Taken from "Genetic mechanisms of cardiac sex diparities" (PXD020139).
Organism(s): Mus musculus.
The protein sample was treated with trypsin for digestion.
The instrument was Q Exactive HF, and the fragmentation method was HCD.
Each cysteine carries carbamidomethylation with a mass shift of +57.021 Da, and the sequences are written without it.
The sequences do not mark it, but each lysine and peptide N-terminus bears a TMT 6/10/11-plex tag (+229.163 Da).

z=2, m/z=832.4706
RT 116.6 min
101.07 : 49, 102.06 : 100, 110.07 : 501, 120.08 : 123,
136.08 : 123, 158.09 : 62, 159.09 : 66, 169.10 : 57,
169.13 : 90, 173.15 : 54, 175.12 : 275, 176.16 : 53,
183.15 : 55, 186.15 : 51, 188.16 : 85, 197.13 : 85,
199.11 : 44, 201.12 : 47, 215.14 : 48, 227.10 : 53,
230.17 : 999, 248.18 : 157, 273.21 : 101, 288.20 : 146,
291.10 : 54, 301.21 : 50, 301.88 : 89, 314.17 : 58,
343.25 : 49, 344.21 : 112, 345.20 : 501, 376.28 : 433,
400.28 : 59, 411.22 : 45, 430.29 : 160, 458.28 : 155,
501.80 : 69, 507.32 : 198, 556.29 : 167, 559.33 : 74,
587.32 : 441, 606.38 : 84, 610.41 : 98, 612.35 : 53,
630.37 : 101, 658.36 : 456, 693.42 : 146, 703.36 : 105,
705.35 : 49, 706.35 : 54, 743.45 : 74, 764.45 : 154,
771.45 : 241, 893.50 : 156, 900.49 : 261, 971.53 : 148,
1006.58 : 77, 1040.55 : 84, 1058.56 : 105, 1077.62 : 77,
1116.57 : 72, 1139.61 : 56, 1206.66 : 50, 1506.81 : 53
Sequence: DIEAIEASVMK - 99%
Modifications: only the fixed ones
Formula: C67[13C]8H128N14[15N]2O23S
Intensity explained: 61%
Precursor neutral mass: 1662.927 Da
Peptide ends: one end was not made by the enzyme
Ion assignments:
101.07 : 49 (none), 102.06 : 100 (Imm-E), 110.07 : 501 (none), 120.08 : 123 (none),
136.08 : 123 (none), 158.09 : 62 (none), 159.09 : 66 (none), 169.10 : 57 (none),
169.13 : 90 (none), 173.15 : 54 (none), 175.12 : 275 (none), 176.16 : 53 (none),
183.15 : 55 (none), 186.15 : 51 (none), 188.16 : 85 (none), 197.13 : 85 (none),
199.11 : 44 (none), 201.12 : 47 (none), 215.14 : 48 (none), 227.10 : 53 (none),
230.17 : 999 (tag ion), 248.18 : 157 (none), 273.21 : 101 (none), 288.20 : 146 (none),
291.10 : 54 (none), 301.21 : 50 (none), 301.88 : 89 (none), 314.17 : 58 (internal-IEA),
343.25 : 49 (none), 344.21 : 112 (none), 345.20 : 501 (b1), 376.28 : 433 (y1),
400.28 : 59 (none), 411.22 : 45 (none), 430.29 : 160 (a2), 458.28 : 155 (b2),
501.80 : 69 (none), 507.32 : 198 (y2), 556.29 : 167 (none), 559.33 : 74 (a3),
587.32 : 441 (b3), 606.38 : 84 (y3), 610.41 : 98 (none), 612.35 : 53 (none),
630.37 : 101 (a4), 658.36 : 456 (b4), 693.42 : 146 (y4), 703.36 : 105 (none),
705.35 : 49 (none), 706.35 : 54 (none), 743.45 : 74 (a5), 764.45 : 154 (y5),
771.45 : 241 (b5), 893.50 : 156 (y6), 900.49 : 261 (b6), 971.53 : 148 (b7),
1006.58 : 77 (y7), 1040.55 : 84 (b8-H2O), 1058.56 : 105 (b8), 1077.62 : 77 (y8),
1116.57 : 72 (none), 1139.61 : 56 (b9-H2O), 1206.66 : 50 (y9), 1506.81 : 53 (none)